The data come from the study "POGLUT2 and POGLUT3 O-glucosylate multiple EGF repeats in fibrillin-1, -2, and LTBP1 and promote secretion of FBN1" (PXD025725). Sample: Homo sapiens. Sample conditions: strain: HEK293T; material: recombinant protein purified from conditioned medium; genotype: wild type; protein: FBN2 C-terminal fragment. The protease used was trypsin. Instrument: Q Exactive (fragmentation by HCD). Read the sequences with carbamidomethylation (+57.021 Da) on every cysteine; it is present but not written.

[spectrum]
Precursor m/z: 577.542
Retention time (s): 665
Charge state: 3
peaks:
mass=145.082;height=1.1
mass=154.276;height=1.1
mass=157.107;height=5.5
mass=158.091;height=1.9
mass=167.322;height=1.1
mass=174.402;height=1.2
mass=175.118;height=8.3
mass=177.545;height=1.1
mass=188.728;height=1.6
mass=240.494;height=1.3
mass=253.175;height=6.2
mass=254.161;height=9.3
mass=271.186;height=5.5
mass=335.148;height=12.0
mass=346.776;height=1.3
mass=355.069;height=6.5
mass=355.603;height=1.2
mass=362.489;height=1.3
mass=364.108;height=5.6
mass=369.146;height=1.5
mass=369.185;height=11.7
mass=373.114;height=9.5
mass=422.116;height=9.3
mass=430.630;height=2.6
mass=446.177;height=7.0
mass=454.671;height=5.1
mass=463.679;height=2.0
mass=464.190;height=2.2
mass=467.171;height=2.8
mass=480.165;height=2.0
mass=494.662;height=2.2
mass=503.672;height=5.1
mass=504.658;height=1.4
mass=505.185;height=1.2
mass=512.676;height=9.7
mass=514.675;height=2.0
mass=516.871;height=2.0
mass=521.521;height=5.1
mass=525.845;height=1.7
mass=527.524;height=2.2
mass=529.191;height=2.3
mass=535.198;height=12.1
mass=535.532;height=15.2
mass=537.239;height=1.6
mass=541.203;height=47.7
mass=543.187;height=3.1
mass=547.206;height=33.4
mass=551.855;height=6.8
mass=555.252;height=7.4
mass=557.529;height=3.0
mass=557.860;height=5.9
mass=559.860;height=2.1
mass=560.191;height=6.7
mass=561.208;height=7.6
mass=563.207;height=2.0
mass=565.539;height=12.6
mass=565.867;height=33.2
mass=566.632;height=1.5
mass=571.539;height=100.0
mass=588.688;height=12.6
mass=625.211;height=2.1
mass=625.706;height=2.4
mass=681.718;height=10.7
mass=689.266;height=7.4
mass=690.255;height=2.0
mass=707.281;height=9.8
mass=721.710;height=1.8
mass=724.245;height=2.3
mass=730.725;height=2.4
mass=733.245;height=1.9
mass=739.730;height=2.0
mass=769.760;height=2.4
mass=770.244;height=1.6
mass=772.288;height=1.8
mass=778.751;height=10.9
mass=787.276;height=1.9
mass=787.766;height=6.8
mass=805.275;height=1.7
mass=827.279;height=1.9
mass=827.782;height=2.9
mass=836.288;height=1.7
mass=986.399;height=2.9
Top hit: RPDGEGCVDENECR and a calcium ion in place of two protons (+37.947 Da), position not fixed by the fragments (prob. 90%)
Precursor neutral mass: 1729.604 Da
Ions assigned: y1-H2O 157.107 | y1-NH3 158.091 | y1 175.118 | b2 254.161 | y2 335.148 | b3 369.185 | y6-NH3++ 422.116 | y6++ 430.630 | y3-H2O 446.177 | y3 464.190 | y7++ 480.165 | b9-H2O++ 503.672 | b9++ 512.676 | b5-H2O 537.239 | b5 555.252 | y4-NH3 561.208 | p-H2O+++ 571.539 | y9++ 588.688 | b11-H2O++ 625.211 | b11-NH3++ 625.706 | y11++ 681.718 | y5-H2O 689.266 | y5-NH3 690.255 | y5 707.281 | y12-NH3++ 730.725 | b13-H2O++ 769.760 | b13-NH3++ 770.244 | b13++ 778.751 | y13++ 787.766